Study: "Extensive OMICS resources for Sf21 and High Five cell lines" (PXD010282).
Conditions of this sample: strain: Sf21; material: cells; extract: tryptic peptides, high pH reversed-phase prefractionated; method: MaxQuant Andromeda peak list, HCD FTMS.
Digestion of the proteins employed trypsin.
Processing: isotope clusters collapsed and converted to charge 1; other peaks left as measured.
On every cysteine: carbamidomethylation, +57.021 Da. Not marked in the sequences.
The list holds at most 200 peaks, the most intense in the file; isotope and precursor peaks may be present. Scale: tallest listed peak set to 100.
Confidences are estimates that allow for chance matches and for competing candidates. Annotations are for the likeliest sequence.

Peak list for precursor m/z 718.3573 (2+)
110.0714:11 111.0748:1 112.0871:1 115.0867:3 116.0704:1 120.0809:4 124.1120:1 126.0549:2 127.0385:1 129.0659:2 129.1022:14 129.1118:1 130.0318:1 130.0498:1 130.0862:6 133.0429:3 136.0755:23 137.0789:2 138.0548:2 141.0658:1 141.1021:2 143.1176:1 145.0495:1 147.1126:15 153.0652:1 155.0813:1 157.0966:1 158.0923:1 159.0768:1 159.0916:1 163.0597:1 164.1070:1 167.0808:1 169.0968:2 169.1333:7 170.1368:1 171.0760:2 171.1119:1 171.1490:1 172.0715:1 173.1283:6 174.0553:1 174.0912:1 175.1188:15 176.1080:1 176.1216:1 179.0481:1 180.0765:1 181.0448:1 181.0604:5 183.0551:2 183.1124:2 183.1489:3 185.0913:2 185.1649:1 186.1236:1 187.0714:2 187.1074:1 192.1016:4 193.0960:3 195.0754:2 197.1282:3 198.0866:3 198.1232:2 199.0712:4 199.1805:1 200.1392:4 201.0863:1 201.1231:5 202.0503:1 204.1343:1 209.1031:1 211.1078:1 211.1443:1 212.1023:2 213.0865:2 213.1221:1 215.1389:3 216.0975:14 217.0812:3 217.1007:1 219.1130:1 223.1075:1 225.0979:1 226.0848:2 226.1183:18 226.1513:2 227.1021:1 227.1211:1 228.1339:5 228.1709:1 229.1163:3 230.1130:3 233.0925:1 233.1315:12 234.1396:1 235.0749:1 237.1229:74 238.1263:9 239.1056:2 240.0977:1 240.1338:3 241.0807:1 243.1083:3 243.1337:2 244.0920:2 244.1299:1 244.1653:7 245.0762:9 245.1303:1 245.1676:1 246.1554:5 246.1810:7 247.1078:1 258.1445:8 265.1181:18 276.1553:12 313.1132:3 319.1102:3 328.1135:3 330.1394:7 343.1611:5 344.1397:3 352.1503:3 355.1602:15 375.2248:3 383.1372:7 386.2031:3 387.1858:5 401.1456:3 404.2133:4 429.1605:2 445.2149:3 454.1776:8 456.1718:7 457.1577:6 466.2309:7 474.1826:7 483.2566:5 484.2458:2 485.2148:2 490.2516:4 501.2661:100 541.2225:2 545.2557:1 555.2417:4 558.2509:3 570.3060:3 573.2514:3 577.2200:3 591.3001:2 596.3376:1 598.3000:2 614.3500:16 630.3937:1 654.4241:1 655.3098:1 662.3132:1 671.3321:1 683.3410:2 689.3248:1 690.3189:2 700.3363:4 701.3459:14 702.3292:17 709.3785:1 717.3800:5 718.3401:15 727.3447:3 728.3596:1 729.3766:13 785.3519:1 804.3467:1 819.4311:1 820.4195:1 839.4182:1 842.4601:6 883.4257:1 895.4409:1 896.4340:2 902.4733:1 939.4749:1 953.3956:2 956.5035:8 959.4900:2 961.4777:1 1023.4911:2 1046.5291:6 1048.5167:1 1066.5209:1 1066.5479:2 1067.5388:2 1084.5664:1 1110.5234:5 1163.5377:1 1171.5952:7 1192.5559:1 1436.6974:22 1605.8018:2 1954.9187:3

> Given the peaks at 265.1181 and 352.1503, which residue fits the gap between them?
With a residue mass of 87.0320, serine (S) matches the gap of 87.0322.

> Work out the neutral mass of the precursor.
Taking the proton mass 1.00728 off the m/z and then multiplying by 2 gives 1434.700 Da.

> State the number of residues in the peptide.
12 amino acid residues.

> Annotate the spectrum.
147.11 is y_1 +K | 276.16 is y_2 +E | 404.21 is y_3 +Q | 501.27 is y_4 +P | 614.35 is y_5 +I | 729.38 is y_6 +D | 842.46 is y_7 +I | 956.50 is y_8 +N | 1084.57 is y_9 +Q | 1171.60 is y_10 +S | 265.12 is b_2 +TY | 352.15 is b_3 +S | 129.10 is y_1-H2O | 130.09 is y_1-NH3 | 258.14 is y_2-H2O | 386.20 is y_3-H2O | 387.19 is y_3-NH3 | 483.26 is y_4-H2O | 596.34 is y_5-H2O | 939.47 is y_8-NH3 | 1066.55 is y_9-H2O | 247.11 is b_2-H2O | 577.22 is b_5-NH3 | 689.32 is b_6-H2O | 804.35 is b_7-H2O | 237.12 is a_2 | 183.15 is internal IP-CO | 198.09 is internal SQ-H2O | 198.12 is internal PQ-CO | 200.14 is internal NI-CO | 201.12 is internal ID-CO | 211.14 is internal IP | 216.10 is internal SQ | 226.12 is internal PQ | 228.13 is internal NI | 229.12 is internal ID | 243.11 is internal QN | 330.14 is internal SQN | 343.16 is internal NID | 355.16 is internal PQE | 136.08 is immonium Y | 137.08 is immonium Y 13C | 217.10 is internal SQ 13C | 227.12 is internal PQ 13C | 238.13 is a_2 13C

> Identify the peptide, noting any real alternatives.
  TYSQNIDIPQEK 99%

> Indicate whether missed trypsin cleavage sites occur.
Count: 0.

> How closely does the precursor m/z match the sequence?
The deviation from the calculated m/z of 718.3568 is +0.7 ppm.

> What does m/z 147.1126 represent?
The peak at m/z 147.1126 is y_1: the last residue (K), charge 1+.